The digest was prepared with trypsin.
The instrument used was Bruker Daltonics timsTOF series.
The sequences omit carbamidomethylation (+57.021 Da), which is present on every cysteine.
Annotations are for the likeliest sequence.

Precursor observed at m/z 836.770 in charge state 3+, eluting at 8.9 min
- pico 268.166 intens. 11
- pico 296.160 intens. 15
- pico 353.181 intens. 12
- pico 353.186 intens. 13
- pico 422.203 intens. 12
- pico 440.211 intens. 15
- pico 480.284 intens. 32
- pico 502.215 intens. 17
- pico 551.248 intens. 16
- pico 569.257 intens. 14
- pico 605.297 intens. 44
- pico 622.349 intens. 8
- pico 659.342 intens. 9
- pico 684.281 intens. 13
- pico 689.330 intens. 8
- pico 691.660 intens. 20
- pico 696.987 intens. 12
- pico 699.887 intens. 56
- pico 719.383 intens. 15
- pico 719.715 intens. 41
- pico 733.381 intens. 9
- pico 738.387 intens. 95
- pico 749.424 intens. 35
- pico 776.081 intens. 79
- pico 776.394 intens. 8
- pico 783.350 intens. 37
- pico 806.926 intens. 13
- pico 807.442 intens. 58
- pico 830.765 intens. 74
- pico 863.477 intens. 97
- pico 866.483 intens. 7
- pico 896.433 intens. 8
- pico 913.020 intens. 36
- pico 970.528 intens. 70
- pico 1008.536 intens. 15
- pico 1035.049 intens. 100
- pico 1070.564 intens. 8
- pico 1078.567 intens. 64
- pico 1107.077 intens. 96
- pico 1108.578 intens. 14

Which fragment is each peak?
605.297 = y5, 733.381 = y6 +K, 480.284 = y8^2+ +LL, 699.887 = y12^2+, 749.424 = y13^2+ +V, 863.477 = y15^2+ +ID, 913.020 = y16^2+ +V, 970.528 = y17^2+ +D, 1035.049 = y18^2+ +E, 1078.567 = y19^2+ +S, 1107.077 = y20^2+ +G, 738.387 = y20^3+, 776.081 = y21^3+ +I, 296.160 = b3 +[Gln->pyro-Glu]-QAI, 353.181 = b4 +G, 440.211 = b5 +S, 569.257 = b6 +E, 684.281 = b7 +D, 783.350 = b8 +V, 896.433 = b9 +I, 422.203 = b5-H2O, 551.248 = b6-H2O, 268.166 = a3, 830.765 = prec-H2O^3+

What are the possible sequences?
[Gln->pyro-Glu]-QAIGSEDVIDVRPADLLKPEMTK
Confidence in the match: 99%